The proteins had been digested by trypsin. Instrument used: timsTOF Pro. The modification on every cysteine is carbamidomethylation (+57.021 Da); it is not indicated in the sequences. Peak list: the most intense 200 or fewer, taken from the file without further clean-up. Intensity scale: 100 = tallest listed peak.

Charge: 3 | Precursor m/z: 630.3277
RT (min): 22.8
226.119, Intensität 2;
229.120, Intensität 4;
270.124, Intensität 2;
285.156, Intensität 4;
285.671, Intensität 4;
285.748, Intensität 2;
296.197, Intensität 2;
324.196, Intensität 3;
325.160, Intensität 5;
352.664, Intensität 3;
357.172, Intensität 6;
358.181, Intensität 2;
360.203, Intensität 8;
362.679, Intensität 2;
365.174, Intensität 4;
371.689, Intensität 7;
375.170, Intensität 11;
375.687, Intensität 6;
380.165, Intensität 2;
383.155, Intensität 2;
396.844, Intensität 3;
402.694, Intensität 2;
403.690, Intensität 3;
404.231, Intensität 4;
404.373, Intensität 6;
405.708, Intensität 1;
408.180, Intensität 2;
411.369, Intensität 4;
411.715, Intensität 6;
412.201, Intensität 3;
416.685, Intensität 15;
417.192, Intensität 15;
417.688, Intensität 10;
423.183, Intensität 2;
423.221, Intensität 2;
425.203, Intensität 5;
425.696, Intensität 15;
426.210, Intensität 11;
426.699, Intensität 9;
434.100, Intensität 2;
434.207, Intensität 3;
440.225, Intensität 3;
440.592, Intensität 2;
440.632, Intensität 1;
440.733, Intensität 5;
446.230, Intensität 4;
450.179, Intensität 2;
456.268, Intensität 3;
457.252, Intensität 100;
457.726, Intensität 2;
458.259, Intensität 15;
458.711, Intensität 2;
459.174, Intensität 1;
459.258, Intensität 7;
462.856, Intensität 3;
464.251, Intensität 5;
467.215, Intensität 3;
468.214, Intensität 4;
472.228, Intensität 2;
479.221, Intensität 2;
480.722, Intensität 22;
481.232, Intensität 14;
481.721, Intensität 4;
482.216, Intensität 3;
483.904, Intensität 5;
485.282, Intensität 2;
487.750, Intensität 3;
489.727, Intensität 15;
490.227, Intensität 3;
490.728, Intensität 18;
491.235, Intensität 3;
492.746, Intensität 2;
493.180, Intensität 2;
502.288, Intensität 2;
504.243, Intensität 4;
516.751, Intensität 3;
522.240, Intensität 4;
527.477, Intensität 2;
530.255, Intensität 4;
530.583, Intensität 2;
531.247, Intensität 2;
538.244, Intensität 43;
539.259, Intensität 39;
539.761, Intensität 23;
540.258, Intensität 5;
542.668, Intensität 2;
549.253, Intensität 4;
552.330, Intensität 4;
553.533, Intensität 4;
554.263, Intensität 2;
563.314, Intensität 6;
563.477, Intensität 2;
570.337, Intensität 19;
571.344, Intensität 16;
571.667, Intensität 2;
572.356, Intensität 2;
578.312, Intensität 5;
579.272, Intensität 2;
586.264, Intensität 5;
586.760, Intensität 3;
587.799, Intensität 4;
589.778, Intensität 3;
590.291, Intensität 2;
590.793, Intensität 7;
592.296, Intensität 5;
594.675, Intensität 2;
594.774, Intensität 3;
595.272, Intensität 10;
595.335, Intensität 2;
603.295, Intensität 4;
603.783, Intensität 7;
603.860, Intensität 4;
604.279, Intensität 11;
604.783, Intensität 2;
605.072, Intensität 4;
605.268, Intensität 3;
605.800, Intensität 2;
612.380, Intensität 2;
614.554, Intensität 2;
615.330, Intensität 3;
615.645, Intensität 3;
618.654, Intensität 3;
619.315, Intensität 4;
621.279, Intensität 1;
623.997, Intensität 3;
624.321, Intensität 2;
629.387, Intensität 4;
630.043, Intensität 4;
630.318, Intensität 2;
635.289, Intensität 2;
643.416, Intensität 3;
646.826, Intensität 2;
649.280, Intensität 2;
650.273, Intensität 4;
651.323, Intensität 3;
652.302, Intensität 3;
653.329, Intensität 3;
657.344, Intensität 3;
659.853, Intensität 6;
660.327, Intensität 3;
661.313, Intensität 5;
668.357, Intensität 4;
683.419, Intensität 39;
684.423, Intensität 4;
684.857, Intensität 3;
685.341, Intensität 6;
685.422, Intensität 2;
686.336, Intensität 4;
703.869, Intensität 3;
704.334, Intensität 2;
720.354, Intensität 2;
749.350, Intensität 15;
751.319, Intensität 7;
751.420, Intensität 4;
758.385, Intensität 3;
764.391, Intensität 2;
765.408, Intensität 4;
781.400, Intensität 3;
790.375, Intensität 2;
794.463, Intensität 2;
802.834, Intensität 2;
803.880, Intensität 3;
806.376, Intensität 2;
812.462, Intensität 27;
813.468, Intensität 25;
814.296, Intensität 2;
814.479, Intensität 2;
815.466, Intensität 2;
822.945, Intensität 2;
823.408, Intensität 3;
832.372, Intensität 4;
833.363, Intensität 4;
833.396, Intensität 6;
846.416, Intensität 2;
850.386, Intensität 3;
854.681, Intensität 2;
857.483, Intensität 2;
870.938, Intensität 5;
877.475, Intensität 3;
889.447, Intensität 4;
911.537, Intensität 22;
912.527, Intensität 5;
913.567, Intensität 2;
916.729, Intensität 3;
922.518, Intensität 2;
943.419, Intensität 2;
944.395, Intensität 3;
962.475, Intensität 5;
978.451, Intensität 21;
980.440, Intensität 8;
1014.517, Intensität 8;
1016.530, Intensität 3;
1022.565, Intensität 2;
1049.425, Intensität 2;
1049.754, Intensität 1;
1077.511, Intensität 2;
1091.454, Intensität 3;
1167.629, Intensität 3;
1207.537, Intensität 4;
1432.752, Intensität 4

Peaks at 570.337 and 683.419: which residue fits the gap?
The difference is 113.082, which corresponds to leucine or isoleucine (L/I), residue mass 113.084.

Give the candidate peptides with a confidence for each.
M(ox)RYAPNTQVEILPQGR
Confidence: 0.99
Not ruled out: -

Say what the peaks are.
mz,ion
360.203,y3
457.252,y4
570.337,y5
285.671,y5++
683.419,y6
812.462,y7
911.537,y8
456.268,y8++
467.215,b3
538.244,b4
635.289,b5
749.350,b6
375.170,b6++
850.386,b7
425.696,b7++
978.451,b8
489.727,b8++
1077.511,b9
539.259,b9++
603.783,b10++
660.327,b11++
440.225,y4-NH3
794.463,y7-H2O
1022.565,y9-NH3
450.179,b3-NH3
685.341,b6-CH4SO
832.372,b7-H2O
833.363,b7-NH3
416.685,b7-H2O++
480.722,b8-H2O++
530.255,b9-H2O++
594.774,b10-H2O++
595.272,b10-NH3++
651.323,b11-H2O++
624.321,precursor-H2O+++
226.119,internal-PQ
229.120,internal-VE
458.259,y4 isotope
490.227,b8++ isotope
539.761,b9++ isotope
540.258,b9++ 2nd isotope
684.423,y6 isotope
685.422,y6 2nd isotope
813.468,y7 isotope
814.479,y7 2nd isotope

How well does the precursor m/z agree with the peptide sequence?
That is an error of -0.7 ppm, since the calculated m/z is 630.3281.

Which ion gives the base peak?
The annotation at m/z 457.252 is y4, which stands for the last 4 residues (PQGR), charge 1+.

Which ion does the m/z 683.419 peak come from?
It is y6 at m/z 683.419: the last 6 residues (ILPQGR), charge 1+.

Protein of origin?
Capping actin protein, gelsolin like (CAPG, A0AC11ECV7), residues 366 to 381; it is shared, with other genes numbering 1.